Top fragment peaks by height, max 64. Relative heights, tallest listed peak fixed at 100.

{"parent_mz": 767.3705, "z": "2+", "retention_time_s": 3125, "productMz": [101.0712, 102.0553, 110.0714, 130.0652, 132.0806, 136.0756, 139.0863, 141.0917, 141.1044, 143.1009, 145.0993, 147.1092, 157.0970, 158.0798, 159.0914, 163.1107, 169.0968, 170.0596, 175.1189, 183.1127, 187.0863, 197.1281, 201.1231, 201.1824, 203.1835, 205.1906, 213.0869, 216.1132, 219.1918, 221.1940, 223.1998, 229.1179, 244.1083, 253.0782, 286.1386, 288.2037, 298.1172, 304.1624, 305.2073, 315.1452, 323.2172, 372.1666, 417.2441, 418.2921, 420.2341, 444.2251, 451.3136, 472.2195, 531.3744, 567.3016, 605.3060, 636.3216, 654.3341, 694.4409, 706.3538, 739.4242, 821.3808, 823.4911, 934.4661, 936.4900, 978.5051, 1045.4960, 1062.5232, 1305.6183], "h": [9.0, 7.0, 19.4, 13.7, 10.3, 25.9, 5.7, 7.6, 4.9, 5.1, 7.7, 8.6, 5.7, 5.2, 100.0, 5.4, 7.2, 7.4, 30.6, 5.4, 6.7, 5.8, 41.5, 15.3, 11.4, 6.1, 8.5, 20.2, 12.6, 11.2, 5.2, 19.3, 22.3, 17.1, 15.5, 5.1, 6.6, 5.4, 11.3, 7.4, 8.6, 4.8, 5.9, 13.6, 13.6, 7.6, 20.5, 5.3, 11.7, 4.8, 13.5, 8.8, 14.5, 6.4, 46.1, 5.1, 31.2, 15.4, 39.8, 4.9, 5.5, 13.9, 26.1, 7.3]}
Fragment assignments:
y1 +R 175.1189
y2 +E 304.1624
y3 +L 417.2441
y5 +GM 605.3060
y6 +T 706.3538
y7 +D 821.3808
y8 +L 934.4661
y9 +Q 1062.5232
y11 +GW 1305.6183
b2 +DL 229.1179
b3 +G 286.1386
b4 +W 472.2195
y9-17 1045.4960
a2 201.1231
a4 444.2251
internal GW-28 216.1132
internal GW 244.1083
internal WQ 315.1452
internal GWQ 372.1666
immonium Q 101.0712
immonium E 102.0553
immonium W 159.0914
Putative IDs:
- DLGWQLDTGMLER, probability 99%
Mods: none | Theoretical neutral mass: 1532.7293 Da | Bond coverage: 10 of 12 | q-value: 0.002 | Measured neutral mass: 1532.726 Da

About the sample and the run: Source species: Penaeus vannamei. Recorded for this sample: material: hepatopancreas; treatment: white spot syndrome virus infection; time: 12 h post infection. Protease: trypsin. The experiment used Q Exactive HF as its mass spectrometer.